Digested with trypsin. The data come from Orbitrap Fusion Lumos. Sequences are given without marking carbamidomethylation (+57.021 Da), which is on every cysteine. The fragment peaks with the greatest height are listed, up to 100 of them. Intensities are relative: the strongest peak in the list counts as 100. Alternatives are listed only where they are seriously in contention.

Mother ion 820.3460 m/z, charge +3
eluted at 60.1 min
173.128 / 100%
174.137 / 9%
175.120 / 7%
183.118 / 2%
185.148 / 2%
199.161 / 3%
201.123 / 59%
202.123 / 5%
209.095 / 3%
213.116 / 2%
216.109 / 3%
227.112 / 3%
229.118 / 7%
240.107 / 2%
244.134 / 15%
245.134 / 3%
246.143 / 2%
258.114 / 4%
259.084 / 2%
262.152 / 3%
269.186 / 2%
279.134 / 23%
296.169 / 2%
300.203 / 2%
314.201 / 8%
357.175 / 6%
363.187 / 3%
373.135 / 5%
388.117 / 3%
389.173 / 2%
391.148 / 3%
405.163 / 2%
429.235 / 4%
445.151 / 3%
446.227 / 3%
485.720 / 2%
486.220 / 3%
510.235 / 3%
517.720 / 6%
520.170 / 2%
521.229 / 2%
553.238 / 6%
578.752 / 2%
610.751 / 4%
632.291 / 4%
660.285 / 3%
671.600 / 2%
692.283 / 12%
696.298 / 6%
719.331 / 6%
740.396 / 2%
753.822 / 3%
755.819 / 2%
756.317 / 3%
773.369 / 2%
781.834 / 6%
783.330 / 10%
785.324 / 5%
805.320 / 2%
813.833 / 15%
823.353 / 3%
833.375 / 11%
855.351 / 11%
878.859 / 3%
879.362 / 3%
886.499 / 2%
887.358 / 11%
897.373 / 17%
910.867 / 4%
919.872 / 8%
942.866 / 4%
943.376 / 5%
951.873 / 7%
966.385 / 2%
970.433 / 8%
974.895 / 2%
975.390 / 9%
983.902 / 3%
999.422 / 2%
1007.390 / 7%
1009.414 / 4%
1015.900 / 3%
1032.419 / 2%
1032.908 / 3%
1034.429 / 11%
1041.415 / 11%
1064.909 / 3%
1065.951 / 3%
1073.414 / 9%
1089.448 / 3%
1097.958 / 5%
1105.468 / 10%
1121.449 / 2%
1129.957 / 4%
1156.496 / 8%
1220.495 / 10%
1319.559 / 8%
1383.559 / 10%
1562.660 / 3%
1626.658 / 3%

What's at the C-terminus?
R = arginine.

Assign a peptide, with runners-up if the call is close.
SLLDQEM(+15.99)GWYDAHNSGEM(+15.99)TSR (99%)

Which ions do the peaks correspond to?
{"173.128": "a2", "175.120": "y1", "201.123": "b2", "229.118": "int LD", "262.152": "y2", "357.175": "int LDQ", "373.135": "int DQE", "429.235": "b4", "485.720": "y9-CH4SO++", "486.220": "int LDQE", "510.235": "y4", "517.720": "y9++", "520.170": "int DQEM(+15.99)", "553.238": "y10++", "578.752": "y11-CH4SO++", "610.751": "y11++", "660.285": "y12-CH4SO++", "692.283": "y12++", "696.298": "y6", "719.331": "y7-CH4SO", "781.834": "b13++", "783.330": "y7", "785.324": "y13++", "805.320": "y14-NH3++", "813.833": "y14++", "833.375": "b7", "855.351": "y15-CH4SO++", "879.362": "y8-H2O", "887.358": "y15++", "897.373": "y8", "919.872": "y16-CH4SO++", "942.866": "y16-H2O++", "943.376": "y16-H2O++ isotope", "951.873": "y16++", "970.433": "y9-CH4SO", "983.902": "y17-CH4SO++", "1007.390": "y17-NH3++", "1015.900": "y17++", "1034.429": "y9", "1041.415": "y18-CH4SO++", "1064.909": "y18-NH3++", "1073.414": "y18++", "1097.958": "y19-CH4SO++", "1105.468": "y10", "1121.449": "y19-NH3++", "1129.957": "y19++", "1156.496": "y11-CH4SO", "1220.495": "y11", "1319.559": "y12-CH4SO", "1383.559": "y12", "1562.660": "b13", "1626.658": "y14"}

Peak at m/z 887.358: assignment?
m/z 887.358 corresponds to y15++, i.e. the last 15 residues (MGWYDAHNSGEMTSR), charge 2+.

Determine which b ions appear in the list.
b2, b4, b7 and b13.